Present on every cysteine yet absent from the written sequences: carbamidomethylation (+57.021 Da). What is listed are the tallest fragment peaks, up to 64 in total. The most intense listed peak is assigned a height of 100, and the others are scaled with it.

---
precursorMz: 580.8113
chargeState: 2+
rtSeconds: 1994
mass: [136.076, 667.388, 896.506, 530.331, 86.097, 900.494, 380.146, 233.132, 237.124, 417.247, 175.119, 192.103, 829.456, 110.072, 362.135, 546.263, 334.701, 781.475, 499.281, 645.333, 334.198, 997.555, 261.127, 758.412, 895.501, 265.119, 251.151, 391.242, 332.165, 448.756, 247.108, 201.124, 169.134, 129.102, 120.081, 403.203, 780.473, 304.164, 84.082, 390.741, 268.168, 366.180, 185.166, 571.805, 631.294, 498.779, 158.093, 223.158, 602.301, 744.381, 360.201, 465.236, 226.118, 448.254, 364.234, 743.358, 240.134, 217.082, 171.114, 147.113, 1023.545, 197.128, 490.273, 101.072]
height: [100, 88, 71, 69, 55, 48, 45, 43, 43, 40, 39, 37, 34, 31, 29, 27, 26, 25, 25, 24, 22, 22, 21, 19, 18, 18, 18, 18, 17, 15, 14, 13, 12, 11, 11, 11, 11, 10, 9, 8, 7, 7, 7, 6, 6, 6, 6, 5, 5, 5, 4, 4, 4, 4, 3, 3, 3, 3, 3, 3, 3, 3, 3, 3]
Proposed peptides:
1. YTDIHILER as its M+1 isotope 90%
Modified residues: none
Formula: C52H82N14O16
Calculated monoisotopic mass: 1158.6033 Da
Share of listed intensity explained: 67%
Measured neutral mass: 1159.608 Da (M+1 peak)
Ion assignments:
- imm L/I, 86.10
- imm H, 110.07
- imm Y, 136.08
- y1-NH3, 158.09
- y1, 175.12
- internal TD, 217.08
- internal IH-CO, 223.16
- a2, 237.12
- b2-H2O, 247.11
- internal IH, 251.15
- b2, 265.12
- y2, 304.16
- y5++, 334.20
- y5++ isotope, 334.70
- b3-H2O, 362.14
- internal IHI, 364.23
- internal DIH, 366.18
- b3, 380.15
- y6++, 390.74
- y6++ isotope, 391.24
- y3, 417.25
- y7++, 448.25
- y7++ isotope, 448.76
- y8++, 498.78
- y8++ isotope, 499.28
- y4, 530.33
- y5, 667.39
- y6, 780.47
- y6 isotope, 781.48
- y7, 895.50
- y7 isotope, 896.51
Probable second peptide in the scan: M(ox)IAALVGEANR (2+, m/z 580.81): b2 261.13, b3 332.17, y3 360.20, b4 403.20, y5 546.26, y6 645.33, y7 758.41, y8 829.46, y9 900.49

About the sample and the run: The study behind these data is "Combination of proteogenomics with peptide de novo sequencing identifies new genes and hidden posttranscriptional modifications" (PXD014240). Taxon: Sordaria macrospora. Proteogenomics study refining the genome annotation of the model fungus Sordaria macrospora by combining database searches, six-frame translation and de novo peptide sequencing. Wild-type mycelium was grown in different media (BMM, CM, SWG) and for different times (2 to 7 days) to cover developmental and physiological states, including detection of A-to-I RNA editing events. Sample details: strain: R19027 (wild type); genotype: wild type; genome: PRJNA391581; material: mycelium; time: 7 days; medium: BMM liquid medium; method: trypsin digestion, pH 8. Digestion: trypsin.